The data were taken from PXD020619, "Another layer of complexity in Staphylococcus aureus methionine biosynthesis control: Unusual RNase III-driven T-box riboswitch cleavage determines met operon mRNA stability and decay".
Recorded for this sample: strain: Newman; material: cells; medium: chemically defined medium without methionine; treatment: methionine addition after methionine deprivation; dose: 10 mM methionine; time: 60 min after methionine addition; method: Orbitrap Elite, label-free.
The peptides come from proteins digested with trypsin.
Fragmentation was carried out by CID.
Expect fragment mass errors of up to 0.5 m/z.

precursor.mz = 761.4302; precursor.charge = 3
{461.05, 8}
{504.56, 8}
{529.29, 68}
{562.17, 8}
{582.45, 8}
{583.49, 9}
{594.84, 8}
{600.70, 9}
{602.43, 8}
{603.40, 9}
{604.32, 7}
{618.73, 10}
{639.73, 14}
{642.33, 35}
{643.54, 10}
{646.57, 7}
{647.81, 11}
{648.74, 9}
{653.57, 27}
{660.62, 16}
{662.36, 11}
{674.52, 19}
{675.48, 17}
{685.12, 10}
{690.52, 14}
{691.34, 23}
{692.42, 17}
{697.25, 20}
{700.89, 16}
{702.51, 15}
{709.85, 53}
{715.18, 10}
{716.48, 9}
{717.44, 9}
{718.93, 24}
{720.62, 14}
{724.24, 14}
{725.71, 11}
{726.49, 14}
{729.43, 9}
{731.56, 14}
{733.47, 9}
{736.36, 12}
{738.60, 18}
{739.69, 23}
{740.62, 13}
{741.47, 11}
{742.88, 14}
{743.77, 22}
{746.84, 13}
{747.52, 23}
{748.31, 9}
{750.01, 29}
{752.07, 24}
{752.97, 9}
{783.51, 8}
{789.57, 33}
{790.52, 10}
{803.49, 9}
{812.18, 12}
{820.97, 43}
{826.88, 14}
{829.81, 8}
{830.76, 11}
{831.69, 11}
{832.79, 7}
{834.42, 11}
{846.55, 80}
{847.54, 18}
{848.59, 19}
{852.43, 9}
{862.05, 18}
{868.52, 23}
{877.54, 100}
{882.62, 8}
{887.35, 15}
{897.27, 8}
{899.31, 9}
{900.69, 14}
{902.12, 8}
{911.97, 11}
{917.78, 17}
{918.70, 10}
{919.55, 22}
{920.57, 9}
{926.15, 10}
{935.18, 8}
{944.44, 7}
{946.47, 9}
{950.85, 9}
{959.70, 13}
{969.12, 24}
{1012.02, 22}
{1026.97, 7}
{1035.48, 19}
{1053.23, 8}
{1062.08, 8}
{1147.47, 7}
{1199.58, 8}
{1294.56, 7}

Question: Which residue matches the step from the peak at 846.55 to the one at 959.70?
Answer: The observed gap, 113.15, agrees with the residue mass of leucine or isoleucine (L/I), 113.08.

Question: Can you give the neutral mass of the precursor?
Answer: Take the m/z, subtract 1.00728, multiply what remains by 3, and you get 2281.269 Da.

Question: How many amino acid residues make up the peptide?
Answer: Residues: 22.

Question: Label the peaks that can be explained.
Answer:
y5 529.29
b5 583.49
y6 642.33
b13^2 or b6-H2O 662.36
b14-H2O^2 709.85
b14^2 718.93
b7-H2O 733.47
b15^2 747.52
y7 789.57
y7 M+1 790.52
b16^2 820.97
y8 846.55
y8 M+1 847.54
b17^2 877.54
b18^2 926.15
y9 959.70
b20^2 1012.02

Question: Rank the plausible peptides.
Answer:
1) IVLTRPAVEAGESLGFLPGDLK	very strong, 99%

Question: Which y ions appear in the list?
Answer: y5, y6, y7, y8 and y9.

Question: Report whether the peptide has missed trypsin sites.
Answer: No site was missed.

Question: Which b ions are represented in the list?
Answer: b5, b14, b15, b16, b17, b18 and b20.